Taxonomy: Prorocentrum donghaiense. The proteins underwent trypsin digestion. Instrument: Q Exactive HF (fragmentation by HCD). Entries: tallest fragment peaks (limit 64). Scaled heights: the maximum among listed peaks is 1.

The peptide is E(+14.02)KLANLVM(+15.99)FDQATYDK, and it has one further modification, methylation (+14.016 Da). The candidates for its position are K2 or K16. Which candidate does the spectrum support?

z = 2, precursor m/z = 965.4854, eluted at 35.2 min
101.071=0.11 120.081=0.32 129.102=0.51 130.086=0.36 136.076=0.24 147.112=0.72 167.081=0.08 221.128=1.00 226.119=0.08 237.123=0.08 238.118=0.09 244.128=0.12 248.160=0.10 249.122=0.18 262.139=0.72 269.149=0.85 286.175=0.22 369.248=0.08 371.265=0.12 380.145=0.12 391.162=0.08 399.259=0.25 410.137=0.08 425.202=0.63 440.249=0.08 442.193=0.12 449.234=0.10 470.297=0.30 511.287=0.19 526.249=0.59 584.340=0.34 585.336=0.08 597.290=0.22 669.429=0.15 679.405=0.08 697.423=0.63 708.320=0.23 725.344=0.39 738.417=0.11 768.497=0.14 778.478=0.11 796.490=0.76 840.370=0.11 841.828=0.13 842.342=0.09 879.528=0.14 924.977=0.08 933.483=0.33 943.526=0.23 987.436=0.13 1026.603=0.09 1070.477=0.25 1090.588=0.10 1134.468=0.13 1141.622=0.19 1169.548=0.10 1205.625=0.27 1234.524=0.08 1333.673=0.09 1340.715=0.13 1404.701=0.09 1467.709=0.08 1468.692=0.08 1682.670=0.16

Assigned site K2: E(+14.02)K(+14.02)LANLVM(+15.99)FDQATYDK. Compatible with y1 at 147.112, y2 at 262.139 and b7 at 796.490: K2. Not compatible: K16.

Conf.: strong, 90%
Peak labels: imm. Q at 101.071, imm. F at 120.081, y1-18 at 129.102, y1-17 at 130.086, imm. Y at 136.076, y1 at 147.112, y2-18 at 244.128, y2 at 262.139, b2-17 at 269.149, b2 at 286.175, a3 at 371.265, internal-TYD at 380.145, internal-FDQ at 391.162, b3 at 399.259, internal-M(+15.99)FD at 410.137, y3 at 425.202, b4 at 470.297, y4 at 526.249, b5 at 584.340, y5 at 597.290, a6 at 669.429, b6-18 at 679.405, b6 at 697.423, y6-17 at 708.320, y6 at 725.344, a7 at 768.497, b7-18 at 778.478, b7 at 796.490, y7 at 840.370, b8-64 at 879.528, p-64^2+ at 933.483, b8 at 943.526, y8 at 987.436, b9-64 at 1026.603, y9-64 at 1070.477, b9 at 1090.588, y9 at 1134.468, b10-64 at 1141.622, y10-64 at 1169.548, b10 at 1205.625, b11 at 1333.673, b12-64 at 1340.715, y13-64 at 1467.709